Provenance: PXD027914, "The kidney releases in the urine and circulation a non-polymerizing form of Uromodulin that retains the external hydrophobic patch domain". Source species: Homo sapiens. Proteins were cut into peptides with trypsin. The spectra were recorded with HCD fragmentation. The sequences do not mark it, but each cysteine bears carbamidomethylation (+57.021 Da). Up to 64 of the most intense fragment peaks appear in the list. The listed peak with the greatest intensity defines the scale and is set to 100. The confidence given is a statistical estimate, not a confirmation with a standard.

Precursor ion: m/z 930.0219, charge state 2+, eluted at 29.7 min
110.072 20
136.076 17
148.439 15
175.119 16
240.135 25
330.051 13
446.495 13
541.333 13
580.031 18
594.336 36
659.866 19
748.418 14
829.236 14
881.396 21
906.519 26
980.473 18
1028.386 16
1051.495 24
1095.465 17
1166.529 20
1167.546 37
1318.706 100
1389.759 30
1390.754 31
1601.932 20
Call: EKIVAPISDSPKPPPQR
Estimated confidence: 0.90
Runners-up: none close
Modified residues: none
Formula: C83H139N23O25
Mass error: -1.1 ppm
Bond coverage: 6 of 16
Protein's organism: Homo sapiens
Precursor neutral mass: 1858.029 Da
Stretches of unproven order: E1-K2, I3-V4, P6-D9, S10-K12, P13-Q16
Identified fragments: 175.119 = y1, 594.336 = y5, 906.519 = y8, 1318.706 = y12, 659.866 = y12^2, 1389.759 = y13, 1601.932 = y15, 541.333 = b5, 240.135 = b2-H2O, 1390.754 = y13 13C